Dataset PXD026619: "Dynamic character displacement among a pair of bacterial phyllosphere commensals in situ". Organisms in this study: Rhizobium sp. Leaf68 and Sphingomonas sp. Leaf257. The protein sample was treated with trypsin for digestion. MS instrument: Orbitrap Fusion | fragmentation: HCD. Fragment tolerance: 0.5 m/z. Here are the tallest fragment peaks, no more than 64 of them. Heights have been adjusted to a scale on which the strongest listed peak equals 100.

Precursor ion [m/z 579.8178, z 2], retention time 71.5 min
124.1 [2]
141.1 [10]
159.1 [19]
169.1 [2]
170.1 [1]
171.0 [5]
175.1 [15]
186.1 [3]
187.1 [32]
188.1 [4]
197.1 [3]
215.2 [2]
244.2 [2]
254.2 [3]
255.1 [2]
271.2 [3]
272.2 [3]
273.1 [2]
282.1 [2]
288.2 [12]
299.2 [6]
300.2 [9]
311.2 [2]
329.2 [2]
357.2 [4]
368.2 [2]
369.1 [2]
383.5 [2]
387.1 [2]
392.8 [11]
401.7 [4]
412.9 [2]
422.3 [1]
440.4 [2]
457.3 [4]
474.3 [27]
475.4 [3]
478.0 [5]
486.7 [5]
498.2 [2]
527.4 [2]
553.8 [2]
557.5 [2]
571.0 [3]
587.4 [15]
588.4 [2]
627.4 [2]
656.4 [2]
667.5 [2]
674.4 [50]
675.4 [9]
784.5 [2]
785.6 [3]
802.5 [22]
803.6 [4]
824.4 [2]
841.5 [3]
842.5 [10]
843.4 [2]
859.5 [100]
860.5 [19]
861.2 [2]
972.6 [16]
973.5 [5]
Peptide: GEIGQSLWLR
How sure: secure
Modified residues: none | Elemental formula: C52H83N15O15 | Precursor error: +1.5 ppm | Backbone bonds with an ion: 8 of 9 | Source protein: Phosphoribosylformylglycinamidine synthase subunit PurL (purL, A0A7Y7QY46) | Location: 578-587
Peaks accounted for: y1 (175.1), y2 (288.2), y3 (474.3), y4 (587.4), y5 (674.4), y6 (802.5), y6 2+ (401.7), y7 (859.5), y8 (972.6), y8 2+ (486.7), b2 (187.1), b3 (300.2), b4 (357.2), y2-NH3 (271.2), y6-H2O 2+ (392.8), y7-H2O (841.5), y7-NH3 (842.5), b7-H2O (667.5), a3 (272.2), a4 (329.2), precursor-H2O 2+ (571.0), y3 13C (475.4), y4 13C (588.4), y5 13C (675.4), y6 13C (803.6), y7-NH3 13C (843.4), y7 13C (860.5), y8 13C (973.5)